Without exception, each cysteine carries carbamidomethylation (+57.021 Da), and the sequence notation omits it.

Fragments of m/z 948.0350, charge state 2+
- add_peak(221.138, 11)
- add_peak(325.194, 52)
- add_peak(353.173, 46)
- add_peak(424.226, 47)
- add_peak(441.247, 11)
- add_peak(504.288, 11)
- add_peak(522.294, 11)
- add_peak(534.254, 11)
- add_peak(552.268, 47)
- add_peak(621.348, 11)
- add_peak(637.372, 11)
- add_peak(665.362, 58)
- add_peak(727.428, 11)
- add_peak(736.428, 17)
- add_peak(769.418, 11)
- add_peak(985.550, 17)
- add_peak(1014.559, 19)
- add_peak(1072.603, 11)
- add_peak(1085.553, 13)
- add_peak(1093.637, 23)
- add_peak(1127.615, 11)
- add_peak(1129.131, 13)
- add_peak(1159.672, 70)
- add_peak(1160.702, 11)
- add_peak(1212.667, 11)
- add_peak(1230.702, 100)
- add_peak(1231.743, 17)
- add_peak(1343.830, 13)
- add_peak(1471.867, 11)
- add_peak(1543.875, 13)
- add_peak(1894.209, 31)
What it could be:
* (-17.03)-QAGLAQIAPDLTLVQFVK (prob. 60%)
Annotation: b5 at 424.23 | y4-NH3 at 504.29 | b6 at 552.27 | b7 at 665.36 | y13-H2O 2+ at 727.43 | y13 2+ at 736.43 | y10 at 1159.67 | y11 at 1230.70 | y13 at 1471.87

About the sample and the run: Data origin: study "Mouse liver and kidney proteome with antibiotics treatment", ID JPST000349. The specimen is from Mus musculus. Experimental condition: material: liver. Digestion protease: trypsin. Acquisition instrument: TripleTOF 5600.